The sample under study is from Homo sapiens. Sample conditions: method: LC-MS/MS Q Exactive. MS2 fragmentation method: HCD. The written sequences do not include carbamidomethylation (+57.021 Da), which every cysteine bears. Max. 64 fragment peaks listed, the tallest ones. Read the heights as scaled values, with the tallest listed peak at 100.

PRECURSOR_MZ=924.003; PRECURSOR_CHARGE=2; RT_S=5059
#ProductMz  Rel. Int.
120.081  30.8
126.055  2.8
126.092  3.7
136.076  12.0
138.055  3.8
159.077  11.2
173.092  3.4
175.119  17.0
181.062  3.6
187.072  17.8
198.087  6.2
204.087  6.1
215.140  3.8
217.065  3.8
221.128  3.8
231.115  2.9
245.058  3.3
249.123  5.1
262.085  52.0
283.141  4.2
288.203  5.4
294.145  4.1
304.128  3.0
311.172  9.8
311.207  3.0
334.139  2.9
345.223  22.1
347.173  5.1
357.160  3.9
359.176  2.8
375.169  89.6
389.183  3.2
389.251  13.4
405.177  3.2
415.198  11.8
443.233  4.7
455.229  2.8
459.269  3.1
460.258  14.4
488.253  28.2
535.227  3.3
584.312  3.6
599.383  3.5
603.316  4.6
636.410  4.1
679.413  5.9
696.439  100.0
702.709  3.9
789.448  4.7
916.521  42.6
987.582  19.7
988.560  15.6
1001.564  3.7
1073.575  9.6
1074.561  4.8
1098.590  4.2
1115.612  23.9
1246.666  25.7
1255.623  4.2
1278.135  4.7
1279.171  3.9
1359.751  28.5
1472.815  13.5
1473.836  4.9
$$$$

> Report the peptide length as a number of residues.
Its length is 16 residues.

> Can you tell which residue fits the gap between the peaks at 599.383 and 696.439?
The residue matching the gap of 97.056 is proline (P), residue mass 97.053.

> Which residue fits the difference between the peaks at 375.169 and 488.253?
gap=113.084; residue=leucine or isoleucine (L/I); residue mass=113.084

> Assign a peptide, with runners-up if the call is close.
{"M[+15.9949]NLILMQAGYPPITIR": "confident"}

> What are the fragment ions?
- immonium Y, 136.08
- y1, 175.12
- b2-CH4SO, 198.09
- int. IT, 215.14
- b2-NH3, 245.06
- b2, 262.09
- y2, 288.20
- b3-CH4SO, 311.17
- a3, 347.17
- b3-H2O, 357.16
- b3, 375.17
- int. AGYP, 389.18
- y3, 389.25
- int. GYPP, 415.20
- a4, 460.26
- b4, 488.25
- b5-NH3, 584.31
- y5, 599.38
- y6-NH3, 679.41
- y6, 696.44
- y8, 916.52
- y10-NH3, 1098.59
- y10, 1115.61
- y11, 1246.67
- y12, 1359.75
- y13, 1472.82